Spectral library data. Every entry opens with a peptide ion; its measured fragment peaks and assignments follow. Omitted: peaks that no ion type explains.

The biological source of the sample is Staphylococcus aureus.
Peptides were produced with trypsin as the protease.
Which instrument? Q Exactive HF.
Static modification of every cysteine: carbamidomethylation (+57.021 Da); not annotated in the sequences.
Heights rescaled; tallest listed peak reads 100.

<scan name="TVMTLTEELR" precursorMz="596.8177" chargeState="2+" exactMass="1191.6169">
<msms>
<p mz="173.129" intensity="100" ann="a2"/>
<p mz="86.097" intensity="57" ann="immonium L/I"/>
<p mz="201.124" intensity="40" ann="b2"/>
<p mz="187.144" intensity="22" ann="internal-TL-28"/>
<p mz="992.509" intensity="14" ann="y8"/>
<p mz="175.119" intensity="12" ann="y1"/>
<p mz="861.468" intensity="12" ann="y7"/>
<p mz="288.203" intensity="9" ann="y2"/>
<p mz="104.053" intensity="8" ann="immonium M"/>
<p mz="760.421" intensity="7" ann="y6"/>
<p mz="84.045" intensity="6" ann="immonium E-18"/>
<p mz="231.098" intensity="5" ann="internal-TE"/>
<p mz="215.139" intensity="5" ann="internal-TL"/>
<p mz="102.056" intensity="4" ann="immonium E"/>
</msms>
</scan>
Certainty: confident